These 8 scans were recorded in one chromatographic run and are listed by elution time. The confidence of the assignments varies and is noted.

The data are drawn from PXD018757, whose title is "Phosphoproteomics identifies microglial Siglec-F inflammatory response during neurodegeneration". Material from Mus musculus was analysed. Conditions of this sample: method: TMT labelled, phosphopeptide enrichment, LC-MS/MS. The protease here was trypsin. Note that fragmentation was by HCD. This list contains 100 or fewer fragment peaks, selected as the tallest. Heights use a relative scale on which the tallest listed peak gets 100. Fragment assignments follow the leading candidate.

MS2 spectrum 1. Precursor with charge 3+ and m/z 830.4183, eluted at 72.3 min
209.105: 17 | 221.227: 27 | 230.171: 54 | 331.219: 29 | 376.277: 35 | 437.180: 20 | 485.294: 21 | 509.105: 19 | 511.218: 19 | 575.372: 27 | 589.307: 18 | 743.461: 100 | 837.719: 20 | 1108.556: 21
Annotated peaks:
  743.461 y5
  230.171 intact tag
  376.277 y1
  331.219 b1
  575.372 y3
  485.294 b3
Top hit: [TMT6plex]-TPGPPSSQGS[Phospho]PVDTQPAAQK[TMT6plex] via the M+1 peak (confidence 35%) / [TMT6plex]-TPGPPS[Phospho]SQ[Deamidated]GSPVDTQPAAQK[TMT6plex] (confidence 20%) / [TMT6plex]-TPGPPS[Phospho]SQGSPVDTQPAAQK[TMT6plex] via the M+1 peak (confidence 10%) / [TMT6plex]-TPGPPSS[Phospho]QGSPVDTQPAAQK[TMT6plex] via the M+1 peak (confidence 10%)

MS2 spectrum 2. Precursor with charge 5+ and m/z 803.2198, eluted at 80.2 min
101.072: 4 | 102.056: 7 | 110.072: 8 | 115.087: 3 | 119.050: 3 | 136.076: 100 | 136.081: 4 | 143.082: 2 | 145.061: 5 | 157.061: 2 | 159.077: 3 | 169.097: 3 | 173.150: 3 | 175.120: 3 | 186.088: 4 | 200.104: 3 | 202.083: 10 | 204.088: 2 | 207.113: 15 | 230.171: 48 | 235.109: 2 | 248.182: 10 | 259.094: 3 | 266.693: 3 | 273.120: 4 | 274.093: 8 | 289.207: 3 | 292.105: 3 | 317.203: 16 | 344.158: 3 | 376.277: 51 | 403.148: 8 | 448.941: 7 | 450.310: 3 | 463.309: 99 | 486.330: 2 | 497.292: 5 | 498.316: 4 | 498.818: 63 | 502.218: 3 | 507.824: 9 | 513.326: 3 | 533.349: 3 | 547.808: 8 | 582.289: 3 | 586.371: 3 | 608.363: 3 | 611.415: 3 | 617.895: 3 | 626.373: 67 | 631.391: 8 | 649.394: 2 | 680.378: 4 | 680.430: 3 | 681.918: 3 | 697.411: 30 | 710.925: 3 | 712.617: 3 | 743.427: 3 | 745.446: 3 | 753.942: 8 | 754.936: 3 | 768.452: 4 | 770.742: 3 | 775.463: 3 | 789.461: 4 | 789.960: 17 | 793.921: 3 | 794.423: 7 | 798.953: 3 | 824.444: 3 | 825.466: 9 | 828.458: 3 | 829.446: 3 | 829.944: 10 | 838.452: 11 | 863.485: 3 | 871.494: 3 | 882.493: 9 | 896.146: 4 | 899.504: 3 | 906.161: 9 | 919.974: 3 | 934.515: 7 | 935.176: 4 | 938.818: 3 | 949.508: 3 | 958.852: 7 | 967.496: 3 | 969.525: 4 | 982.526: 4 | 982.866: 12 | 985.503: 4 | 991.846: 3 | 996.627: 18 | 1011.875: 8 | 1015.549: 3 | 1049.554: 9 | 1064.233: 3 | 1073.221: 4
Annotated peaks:
  136.076 imm. Y
  463.309 y2
  626.373 y3
  498.818 b6-H3PO4 2+
  376.277 y1
  230.171 intact tag
  697.411 y4
  996.627 b6-H3PO4
  789.960 b13-H3PO4 2+ isotope
  317.203 b1
  207.113 int AY-CO
  838.452 b13 2+
  202.083 int SGG
  829.944 b13-H2O 2+ isotope
  825.466 y6
  882.493 y7
  1049.554 y17-H2O 2+
  547.808 b6 2+
  753.942 b12-H3PO4 2+
  631.391 b9-H3PO4 2+
  102.056 imm. E
  794.423 b12-NH3 2+
  145.061 int GS
  680.378 b9 2+
  101.072 imm. Q
  768.452 y5
  789.461 b13-H3PO4 2+
  273.120 int ASGG
  969.525 y8
  186.088 int GGA
  259.094 int EE
  919.974 b14 2+
  115.087 int AA-CO
  582.289 int GK[TMT6plex]S[Phospho]
  829.446 b13-H2O 2+
  967.496 b22 3+
  681.918 b10-H3PO4 2+
  169.097 int PA
  159.077 int TG
  793.921 b12-H2O 2+
  200.104 int GAA
  899.504 b15-H3PO4 2+
  513.326 b3
  289.207 a1
  608.363 y3-H2O
  235.109 int AY
  143.082 int AA
Top hit: [TMT6plex]-SPVGK[TMT6plex]S[Phospho]PPATGSAYGSSQK[TMT6plex]EESAASGGAAYSK[TMT6plex] via the M+1 peak (confidence 95%)

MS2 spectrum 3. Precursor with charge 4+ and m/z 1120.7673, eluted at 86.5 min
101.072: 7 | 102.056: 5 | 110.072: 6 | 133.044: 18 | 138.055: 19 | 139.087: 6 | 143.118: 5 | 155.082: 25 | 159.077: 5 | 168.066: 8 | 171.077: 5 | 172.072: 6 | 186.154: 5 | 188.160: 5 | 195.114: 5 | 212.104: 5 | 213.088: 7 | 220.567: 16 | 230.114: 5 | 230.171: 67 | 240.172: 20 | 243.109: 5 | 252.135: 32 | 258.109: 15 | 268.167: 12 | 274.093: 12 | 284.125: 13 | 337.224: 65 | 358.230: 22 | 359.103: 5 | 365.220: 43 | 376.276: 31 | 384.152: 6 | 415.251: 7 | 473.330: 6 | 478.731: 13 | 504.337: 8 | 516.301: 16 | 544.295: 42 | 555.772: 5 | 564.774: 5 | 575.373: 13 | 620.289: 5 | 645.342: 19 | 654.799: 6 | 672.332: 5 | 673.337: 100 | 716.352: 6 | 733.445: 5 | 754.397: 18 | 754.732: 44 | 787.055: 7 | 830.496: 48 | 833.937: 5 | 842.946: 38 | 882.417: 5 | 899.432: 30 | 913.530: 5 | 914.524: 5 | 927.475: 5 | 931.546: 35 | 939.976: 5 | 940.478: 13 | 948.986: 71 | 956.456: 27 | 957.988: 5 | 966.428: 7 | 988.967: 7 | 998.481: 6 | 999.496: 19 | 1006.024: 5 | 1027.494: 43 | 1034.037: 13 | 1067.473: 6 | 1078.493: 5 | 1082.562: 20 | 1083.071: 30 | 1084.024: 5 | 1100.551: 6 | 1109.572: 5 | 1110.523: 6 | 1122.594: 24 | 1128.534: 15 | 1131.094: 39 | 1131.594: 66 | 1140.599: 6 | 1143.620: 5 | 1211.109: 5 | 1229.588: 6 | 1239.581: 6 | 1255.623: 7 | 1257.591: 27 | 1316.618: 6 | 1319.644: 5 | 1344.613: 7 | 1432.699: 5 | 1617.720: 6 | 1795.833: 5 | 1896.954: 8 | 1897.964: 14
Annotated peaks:
  673.337 b4
  948.986 y17-H3PO4 2+
  230.171 intact tag
  1131.594 y21-H3PO4 2+ isotope
  830.496 y6
  1027.494 b8
  365.220 int PPGI
  544.295 b3
  1131.094 y21-H3PO4 2+
  842.946 y15-H3PO4 2+
  931.546 y7
  252.135 int PPG
  376.276 y1
  1083.071 y20-H3PO4 2+ isotope
  899.432 b6
  1257.591 b10
  956.456 b7
  155.082 int PG
  358.230 b1
  1082.562 y20-H3PO4 2+
  999.496 a8
  645.342 a4
  133.044 imm. C(cam)
  516.301 a3
  258.109 int QE
  1128.534 b9
  1897.964 y17-H3PO4 isotope
  284.125 int PEG
  1034.037 y19-H3PO4 2+
  575.373 y3
  268.167 int PGI
  504.337 y2
  1896.954 y17-H3PO4
  213.088 int PD
  1344.613 b11
  787.055 y21 3+
  988.967 y17-H2O 2+
  101.072 imm. Q
  415.251 b2
  1100.551 a9
  1316.618 a11
  1110.523 b9-H2O
  1229.588 a10
  1239.581 b10-H2O
  172.072 int GN
  1143.620 y9
  733.445 y5
  243.109 int NQ
  914.524 y7-NH3
  230.114 int GAT
  102.056 imm. E
  913.530 y7-H2O
  195.114 int PP
  1211.109 y22-H3PO4 2+
  159.077 int TG
  212.104 int GAT-H2O
Top hit: [TMT6plex]-QGEEPEGATESTGNQESC[Carbamidomethyl]PPGIPDTGS[Phospho]ASRPDTPGTAQK[TMT6plex] via the M+1 peak (confidence 40%) / [TMT6plex]-QGEEPEGATESTGNQESC[Carbamidomethyl]PPGIPDTGSAS[Phospho]RPDTPGTAQK[TMT6plex] via the M+1 peak (confidence 30%) / [TMT6plex]-QGEEPEGATESTGNQESC[Carbamidomethyl]PPGIPDT[Phospho]GSASRPDTPGTAQK[TMT6plex] via the M+1 peak (confidence 30%)
The fragments leave the site open.

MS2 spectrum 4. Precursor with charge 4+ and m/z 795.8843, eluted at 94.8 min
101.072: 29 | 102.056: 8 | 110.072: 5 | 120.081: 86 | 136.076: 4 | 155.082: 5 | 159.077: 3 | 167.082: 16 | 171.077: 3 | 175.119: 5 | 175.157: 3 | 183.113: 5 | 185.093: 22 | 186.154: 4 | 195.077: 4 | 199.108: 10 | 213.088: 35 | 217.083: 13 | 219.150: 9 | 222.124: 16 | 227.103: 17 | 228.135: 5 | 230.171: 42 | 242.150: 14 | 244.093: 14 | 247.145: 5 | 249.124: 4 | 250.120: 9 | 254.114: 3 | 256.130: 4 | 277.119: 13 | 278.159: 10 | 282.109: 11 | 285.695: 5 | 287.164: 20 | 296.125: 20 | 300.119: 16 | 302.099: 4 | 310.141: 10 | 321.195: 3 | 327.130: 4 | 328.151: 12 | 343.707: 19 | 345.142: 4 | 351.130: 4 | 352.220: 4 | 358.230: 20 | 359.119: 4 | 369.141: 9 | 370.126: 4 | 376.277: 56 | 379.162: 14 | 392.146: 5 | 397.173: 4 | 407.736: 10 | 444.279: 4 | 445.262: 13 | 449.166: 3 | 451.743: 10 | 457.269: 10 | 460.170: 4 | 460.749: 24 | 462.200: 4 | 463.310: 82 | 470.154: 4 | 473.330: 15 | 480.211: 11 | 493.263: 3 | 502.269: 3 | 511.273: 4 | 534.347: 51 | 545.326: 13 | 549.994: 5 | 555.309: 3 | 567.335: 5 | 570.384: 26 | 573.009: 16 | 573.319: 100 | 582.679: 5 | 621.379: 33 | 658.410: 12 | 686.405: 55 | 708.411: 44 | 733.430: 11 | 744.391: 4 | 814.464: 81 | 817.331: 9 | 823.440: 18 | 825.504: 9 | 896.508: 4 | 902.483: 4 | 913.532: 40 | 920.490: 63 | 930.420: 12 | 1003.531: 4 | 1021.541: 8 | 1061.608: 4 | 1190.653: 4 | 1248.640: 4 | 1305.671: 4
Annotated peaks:
  573.319 b3
  120.081 imm. F
  463.310 y2
  814.464 b5
  920.490 y7
  376.277 y1
  686.405 b4
  534.347 y3
  708.411 y5
  230.171 intact tag
  913.532 b6
  213.088 int PD
  621.379 y4
  101.072 imm. Q
  460.749 y7 2+
  185.093 int PD-CO
  358.230 b1
  823.440 y6
  300.119 int PDS
  244.093 int DGA
  242.150 int QI
  217.083 int DT
  445.262 b2
  277.119 int FE
  545.326 a3
  658.410 a4
  282.109 int PDS-H2O
  451.743 y7-H2O 2+
  219.150 int VF-CO
  102.056 imm. E
  392.146 int FED
  228.135 int QV
  247.145 int VF
  1003.531 y8-H3PO4
  896.508 b6-NH3
  302.099 int EDG
  249.124 int FE-CO
  902.483 y7-H2O
  345.142 int GADT
  359.119 int DGAD
  555.309 b3-H2O
  159.077 int SA
  502.269 y8-H3PO4 2+
  449.166 int FEDG
Top hit: [TMT6plex]-QSQIQVFEDGADTTSLET[Phospho]PDSSASK[TMT6plex] via the M+1 peak (confidence 30%) / [TMT6plex]-QSQIQVFEDGADTTS[Phospho]LETPDSSASK[TMT6plex] via the M+1 peak (confidence 25%) / [TMT6plex]-QSQIQVFEDGADT[Phospho]TSLETPDSSASK[TMT6plex] via the M+1 peak (confidence 20%) / [TMT6plex]-QSQIQVFEDGADTT[Phospho]SLETPDSSASK[TMT6plex] via the M+1 peak (confidence 20%)
The fragments leave the site open.

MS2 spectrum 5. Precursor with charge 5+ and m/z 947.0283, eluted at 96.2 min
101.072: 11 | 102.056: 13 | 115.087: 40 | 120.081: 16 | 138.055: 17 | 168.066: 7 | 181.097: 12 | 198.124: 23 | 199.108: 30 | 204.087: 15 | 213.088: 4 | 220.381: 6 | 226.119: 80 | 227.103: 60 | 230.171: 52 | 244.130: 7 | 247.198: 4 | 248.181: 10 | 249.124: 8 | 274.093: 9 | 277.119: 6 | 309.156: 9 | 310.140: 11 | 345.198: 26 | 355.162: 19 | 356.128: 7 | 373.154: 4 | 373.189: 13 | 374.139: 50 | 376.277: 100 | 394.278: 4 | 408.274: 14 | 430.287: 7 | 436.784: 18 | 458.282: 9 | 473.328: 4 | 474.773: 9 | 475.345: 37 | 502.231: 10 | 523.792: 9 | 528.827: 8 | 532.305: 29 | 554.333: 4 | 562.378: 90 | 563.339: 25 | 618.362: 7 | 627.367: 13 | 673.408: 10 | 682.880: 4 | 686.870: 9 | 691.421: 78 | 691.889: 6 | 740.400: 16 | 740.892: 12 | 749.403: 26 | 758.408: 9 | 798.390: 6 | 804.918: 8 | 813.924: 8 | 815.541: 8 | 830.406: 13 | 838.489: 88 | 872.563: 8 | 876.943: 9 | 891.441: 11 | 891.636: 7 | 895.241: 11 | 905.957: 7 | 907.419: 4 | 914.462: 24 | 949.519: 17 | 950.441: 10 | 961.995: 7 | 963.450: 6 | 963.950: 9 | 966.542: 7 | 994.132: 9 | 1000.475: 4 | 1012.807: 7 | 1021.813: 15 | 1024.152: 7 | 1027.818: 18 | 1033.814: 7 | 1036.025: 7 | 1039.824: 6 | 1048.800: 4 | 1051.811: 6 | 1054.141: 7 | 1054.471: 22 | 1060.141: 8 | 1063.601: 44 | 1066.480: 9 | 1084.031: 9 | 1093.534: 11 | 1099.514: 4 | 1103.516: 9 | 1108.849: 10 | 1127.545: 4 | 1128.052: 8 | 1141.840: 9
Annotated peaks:
  376.277 y1
  562.378 y3
  838.489 y5
  226.119 int PQ
  691.421 y4
  227.103 int PE
  230.171 intact tag
  374.139 int PEM[Oxidation]
  1063.601 y7
  475.345 y2
  199.108 int TP
  532.305 y7 2+
  749.403 b10-H3PO4 2+
  345.198 b1
  563.339 b7-H3PO4 2+
  914.462 b14-H3PO4 2+
  198.124 int PQ-CO
  436.784 b4 2+
  949.519 y6-NH3
  120.081 imm. F
  408.274 b3 2+
  627.367 b8-H3PO4 2+
  373.189 int PQF
  102.056 imm. E
  181.097 int TP-H2O
  101.072 imm. Q
  673.408 y4-H2O
  502.231 int PQFE
  963.950 b14 2+ isotope
  458.282 b2
  474.773 y6-H2O 2+
  523.792 y7-NH3 2+
  813.924 b11-H3PO4 2+
  872.563 b4
  815.541 b3
  528.827 b6 2+
  249.124 int FE-CO
  356.128 int PEM[Oxidation]-H2O
  966.542 y6
  430.287 a2
  691.889 b9-H3PO4 2+
  963.450 b14 2+
  277.119 int FE
  798.390 b10 2+
  213.088 int PD
  373.154 int M[Oxidation]PQ
Top hit: [TMT6plex]-DLK[TMT6plex]GPSS[Phospho]QEDESGGLEDS[Phospho]PDRGAC[Carbamidomethyl]STPEM[Oxidation]PQFESVK[TMT6plex] via the M+1 peak (confidence 45%) / [TMT6plex]-DLK[TMT6plex]GPSS[Phospho]QEDESGGLEDSPDRGAC[Carbamidomethyl]ST[Phospho]PEM[Oxidation]PQFESVK[TMT6plex] via the M+1 peak (confidence 30%) / [TMT6plex]-DLK[TMT6plex]GPSS[Phospho]QEDESGGLEDSPDRGAC[Carbamidomethyl]S[Phospho]TPEM[Oxidation]PQFESVK[TMT6plex] via the M+1 peak (confidence 10%) / [TMT6plex]-DLK[TMT6plex]GPS[Phospho]SQEDESGGLEDS[Phospho]PDRGAC[Carbamidomethyl]STPEM[Oxidation]PQFESVK[TMT6plex] via the M+1 peak (confidence 5%)
The fragments leave the site open.

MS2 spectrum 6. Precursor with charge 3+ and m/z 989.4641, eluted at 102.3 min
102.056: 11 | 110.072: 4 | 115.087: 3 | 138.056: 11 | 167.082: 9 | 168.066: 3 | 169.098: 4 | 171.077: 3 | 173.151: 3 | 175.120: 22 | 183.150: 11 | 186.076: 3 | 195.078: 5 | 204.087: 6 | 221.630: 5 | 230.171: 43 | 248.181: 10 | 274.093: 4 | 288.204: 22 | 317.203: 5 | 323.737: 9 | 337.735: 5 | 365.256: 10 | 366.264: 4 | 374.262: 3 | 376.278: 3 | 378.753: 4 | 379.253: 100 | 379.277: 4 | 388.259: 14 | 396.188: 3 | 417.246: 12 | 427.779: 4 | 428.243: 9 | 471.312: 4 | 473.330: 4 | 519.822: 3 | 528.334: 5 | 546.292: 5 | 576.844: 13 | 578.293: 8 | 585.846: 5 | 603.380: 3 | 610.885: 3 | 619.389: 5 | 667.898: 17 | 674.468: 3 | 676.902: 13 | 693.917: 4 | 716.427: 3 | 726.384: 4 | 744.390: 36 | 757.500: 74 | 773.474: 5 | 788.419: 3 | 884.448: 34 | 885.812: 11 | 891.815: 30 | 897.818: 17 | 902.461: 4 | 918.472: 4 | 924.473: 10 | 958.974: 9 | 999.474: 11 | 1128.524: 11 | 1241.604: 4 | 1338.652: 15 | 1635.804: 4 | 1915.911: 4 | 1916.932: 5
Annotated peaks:
  379.253 b3-H3PO4 2+
  757.500 b3-H3PO4
  230.171 intact tag
  744.390 y6
  884.448 y8-H3PO4
  288.204 y2
  175.120 y1
  1338.652 y12-H3PO4
  576.844 b7-H3PO4 2+
  417.246 y3
  999.474 y9-H3PO4
  1128.524 y10-H3PO4
  102.056 imm. E
  428.243 b3 2+
  546.292 y4
  317.203 b1
  337.735 b2 2+
  1241.604 y11-H3PO4
  726.384 y6-H2O
  427.779 b4-H3PO4 2+
  674.468 b2
  519.822 b6-H3PO4 2+
  396.188 int PPSN
Top hit: [TMT6plex]-SK[TMT6plex]T[Phospho]PPSNLS[Phospho]PIEDAS[Phospho]PTEELR (confidence 98%)

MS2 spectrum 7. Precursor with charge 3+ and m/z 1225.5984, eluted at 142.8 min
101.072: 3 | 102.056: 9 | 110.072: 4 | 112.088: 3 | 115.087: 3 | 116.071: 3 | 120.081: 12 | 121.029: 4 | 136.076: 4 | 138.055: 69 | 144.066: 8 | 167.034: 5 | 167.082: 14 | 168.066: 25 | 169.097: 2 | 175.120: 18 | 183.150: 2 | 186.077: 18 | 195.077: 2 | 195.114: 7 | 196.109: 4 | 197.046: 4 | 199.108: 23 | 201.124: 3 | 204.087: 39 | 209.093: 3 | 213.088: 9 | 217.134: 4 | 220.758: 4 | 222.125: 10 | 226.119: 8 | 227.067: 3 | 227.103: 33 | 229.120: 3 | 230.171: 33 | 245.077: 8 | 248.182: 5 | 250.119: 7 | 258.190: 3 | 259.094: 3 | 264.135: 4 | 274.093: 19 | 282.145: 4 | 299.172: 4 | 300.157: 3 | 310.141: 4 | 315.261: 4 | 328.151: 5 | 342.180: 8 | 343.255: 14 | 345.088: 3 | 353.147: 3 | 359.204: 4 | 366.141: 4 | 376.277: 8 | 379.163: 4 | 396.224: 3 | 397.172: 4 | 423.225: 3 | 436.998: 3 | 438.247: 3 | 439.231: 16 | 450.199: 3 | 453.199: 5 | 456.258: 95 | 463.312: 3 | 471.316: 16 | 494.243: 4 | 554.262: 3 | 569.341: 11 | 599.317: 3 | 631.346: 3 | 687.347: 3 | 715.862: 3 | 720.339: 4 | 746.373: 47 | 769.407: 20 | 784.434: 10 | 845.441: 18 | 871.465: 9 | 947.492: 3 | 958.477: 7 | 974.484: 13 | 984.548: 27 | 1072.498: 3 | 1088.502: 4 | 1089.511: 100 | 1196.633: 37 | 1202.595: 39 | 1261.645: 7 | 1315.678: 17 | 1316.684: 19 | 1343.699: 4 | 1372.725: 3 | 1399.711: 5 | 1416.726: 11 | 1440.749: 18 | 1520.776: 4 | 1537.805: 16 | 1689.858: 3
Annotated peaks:
  1089.511 b7
  456.258 y4
  746.373 b4
  1202.595 b8
  1196.633 y11
  230.171 intact tag
  227.103 int PE
  984.548 y9
  199.108 int TP
  769.407 y14 2+
  1316.684 b9 isotope
  845.441 b5
  1440.749 y13
  175.120 y1
  1315.678 b9
  439.231 y4-NH3
  471.316 b2
  1537.805 y14
  343.255 b1
  974.484 b6
  120.081 imm. F
  1416.726 b10
  569.341 y5
  784.434 y7
  213.088 int PD
  102.056 imm. E
  871.465 y8
  342.180 y3-NH3
  245.077 int ED
  195.114 int PP
  1399.711 b10-NH3
  328.151 int TPE
  453.199 int PEPE
  1343.699 y12
  359.204 y3
  310.141 int TPE-H2O
  264.135 int PPS-H2O
  315.261 a1
  282.145 int PPS
  1520.776 y14-NH3
  101.072 imm. Q
  631.346 b3
  554.262 int PPFPD
  229.120 int VE
  227.067 int ED-H2O
  112.088 imm. R-NH3
  438.247 y4-H2O
  201.124 int LS
  209.093 int PE-H2O
Top hit: [TMT6plex]-LQC[Carbamidomethyl]DVEDIITPEPETS[Phospho]PPFPDLSSQLPPSR via the M+1 peak (confidence 85%) / [TMT6plex]-LQC[Carbamidomethyl]DVEDIITPEPET[Phospho]SPPFPDLSSQLPPSR via the M+1 peak (confidence 15%)
The fragments leave the site open.

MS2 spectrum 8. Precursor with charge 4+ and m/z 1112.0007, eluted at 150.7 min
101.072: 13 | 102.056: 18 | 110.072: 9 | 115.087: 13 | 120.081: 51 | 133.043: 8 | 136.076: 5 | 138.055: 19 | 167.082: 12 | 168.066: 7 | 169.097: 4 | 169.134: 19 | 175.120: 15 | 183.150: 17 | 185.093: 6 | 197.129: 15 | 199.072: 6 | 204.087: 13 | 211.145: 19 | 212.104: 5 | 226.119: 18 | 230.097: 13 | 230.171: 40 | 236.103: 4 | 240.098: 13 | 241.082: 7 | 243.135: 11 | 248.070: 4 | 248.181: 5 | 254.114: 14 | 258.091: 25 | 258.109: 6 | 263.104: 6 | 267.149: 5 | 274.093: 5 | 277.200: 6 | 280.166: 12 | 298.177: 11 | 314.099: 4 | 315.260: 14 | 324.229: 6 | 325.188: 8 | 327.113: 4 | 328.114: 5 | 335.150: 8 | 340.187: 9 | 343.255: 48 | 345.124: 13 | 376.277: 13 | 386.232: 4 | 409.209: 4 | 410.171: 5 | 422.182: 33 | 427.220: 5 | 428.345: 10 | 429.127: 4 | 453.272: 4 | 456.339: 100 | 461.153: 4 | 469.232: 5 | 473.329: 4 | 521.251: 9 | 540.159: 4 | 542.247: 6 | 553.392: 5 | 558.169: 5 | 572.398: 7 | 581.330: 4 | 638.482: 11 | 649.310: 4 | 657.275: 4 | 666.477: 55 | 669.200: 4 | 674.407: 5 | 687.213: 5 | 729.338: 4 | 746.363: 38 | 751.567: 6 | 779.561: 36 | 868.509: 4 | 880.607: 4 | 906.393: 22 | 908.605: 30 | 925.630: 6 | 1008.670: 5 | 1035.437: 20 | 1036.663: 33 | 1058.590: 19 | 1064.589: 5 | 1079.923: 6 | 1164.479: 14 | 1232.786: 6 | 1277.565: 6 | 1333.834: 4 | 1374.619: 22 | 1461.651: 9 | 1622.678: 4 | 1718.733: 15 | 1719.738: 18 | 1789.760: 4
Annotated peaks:
  456.339 b2
  666.477 b4
  120.081 imm. F
  343.255 b1
  230.171 intact tag
  746.363 y6
  779.561 b5
  1036.663 b7
  422.182 y3
  908.605 b6
  258.091 int PC[Carbamidomethyl]
  906.393 y7
  1374.619 y11
  1035.437 y8
  169.134 int PV-CO
  211.145 int IP
  1719.738 y14 isotope
  226.119 int QP
  102.056 imm. E
  183.150 int IP-CO
  175.120 y1
  197.129 int PV
  1718.733 y14
  315.260 a1
  1164.479 y9
  345.124 int PC[Carbamidomethyl]S
  230.097 int PC[Carbamidomethyl]-CO
  101.072 imm. Q
  240.098 int EQ-H2O
  280.166 int PVT-H2O
  167.082 int SP-H2O
  298.177 int PVT
  638.482 a4
  243.135 int LE
  428.345 a2
  340.187 int PLE
  1461.651 y12
  521.251 y4
  133.043 imm. C(cam)
  325.188 int QPV
  335.150 y2
  263.104 int FD
  258.109 int EQ
  542.247 int PVTED
  751.567 a5
  1277.565 y10
  324.229 int IPL
  1232.786 b9
  185.093 int SP
  553.392 b3
  410.171 int FFD
  469.232 int PLEE
  427.220 int PVTE
  1008.670 a7
  169.097 int AP
  729.338 y6-NH3
  657.275 int PVTEDD
  649.310 y5
  581.330 int PLLEQ
  880.607 a6
  461.153 int TEDD
  453.272 int PLLE
  1333.834 b10
  327.113 int PC[Carbamidomethyl]S-H2O
  248.070 int C[Carbamidomethyl]S
  1789.760 y15
Top hit: [TMT6plex]-LIPLLEQPVTEDDS[Phospho]EEEFFDAPC[Carbamidomethyl]SPLEEC[Carbamidomethyl]PQVSC[Carbamidomethyl]R (confidence 85%) / [TMT6plex]-LIPLLEQPVT[Phospho]EDDSEEEFFDAPC[Carbamidomethyl]SPLEEC[Carbamidomethyl]PQVSC[Carbamidomethyl]R (confidence 15%)
The fragments leave the site open.